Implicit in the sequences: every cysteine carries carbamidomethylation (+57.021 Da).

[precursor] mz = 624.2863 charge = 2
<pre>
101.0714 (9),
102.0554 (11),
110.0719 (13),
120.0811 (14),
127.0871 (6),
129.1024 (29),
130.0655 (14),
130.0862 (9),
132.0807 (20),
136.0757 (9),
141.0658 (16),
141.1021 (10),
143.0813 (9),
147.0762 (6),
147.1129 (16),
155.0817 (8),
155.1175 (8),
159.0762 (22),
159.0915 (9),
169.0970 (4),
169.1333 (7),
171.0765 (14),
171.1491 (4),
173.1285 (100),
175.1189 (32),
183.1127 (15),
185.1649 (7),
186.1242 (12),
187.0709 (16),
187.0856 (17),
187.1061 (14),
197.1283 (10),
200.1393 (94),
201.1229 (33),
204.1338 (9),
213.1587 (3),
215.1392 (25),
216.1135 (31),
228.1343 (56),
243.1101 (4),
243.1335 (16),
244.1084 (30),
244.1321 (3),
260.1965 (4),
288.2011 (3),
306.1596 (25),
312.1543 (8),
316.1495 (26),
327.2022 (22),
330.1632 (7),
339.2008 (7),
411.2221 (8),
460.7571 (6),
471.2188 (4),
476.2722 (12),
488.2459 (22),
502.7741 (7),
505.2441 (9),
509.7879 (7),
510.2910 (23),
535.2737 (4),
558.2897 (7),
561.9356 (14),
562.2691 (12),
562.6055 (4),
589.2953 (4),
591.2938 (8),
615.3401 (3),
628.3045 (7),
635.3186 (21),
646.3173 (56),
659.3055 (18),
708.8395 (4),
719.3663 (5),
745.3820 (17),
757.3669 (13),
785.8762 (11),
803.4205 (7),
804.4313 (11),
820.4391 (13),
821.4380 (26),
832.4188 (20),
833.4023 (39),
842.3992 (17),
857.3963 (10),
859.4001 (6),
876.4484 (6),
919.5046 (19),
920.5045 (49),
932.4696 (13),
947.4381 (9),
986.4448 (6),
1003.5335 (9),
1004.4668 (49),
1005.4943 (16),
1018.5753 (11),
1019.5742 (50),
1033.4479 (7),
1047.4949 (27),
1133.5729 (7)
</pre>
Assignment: GWGDSVGTPSER [very strong, 99%]
Modified residues: none
Formula: C52H78N16O20
Theoretical neutral mass: 1246.5578 Da
Mass error: +0.2 ppm
Bonds covered: 8 of 11
Protein match: Lysophosphatidylserine lipase ABHD12 (ABHD12, Q8N2K0)
Species: Homo sapiens
Measured neutral mass: 1246.558 Da
Residues whose order the peaks leave open: G1-W2, P9-E11
What each peak is:
m/z 175.1189: y1
m/z 488.2459: y4
m/z 589.2953: y5
m/z 646.3173: y6
m/z 745.3820: y7
m/z 832.4188: y8
m/z 947.4381: y9
m/z 1004.4668: y10
m/z 244.1084: b2
m/z 471.2188: y4-NH3
m/z 628.3045: y6-H2O
m/z 986.4448: y10-H2O
m/z 216.1135: a2
m/z 102.0554: imm(E)
m/z 159.0915: imm(W)
Further peaks fit a co-eluting peptide: SLDVNQDSELK (2+), giving y1 147.1129, b2 201.1229, y2 260.1965, b3 316.1495, y4 476.2722, y7 833.4023, y8 932.4696, y9 1047.4949

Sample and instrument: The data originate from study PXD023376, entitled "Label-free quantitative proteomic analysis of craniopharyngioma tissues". Sample organism: Homo sapiens. Digestion: trypsin. These are HCD spectra acquired on Q Exactive Plus.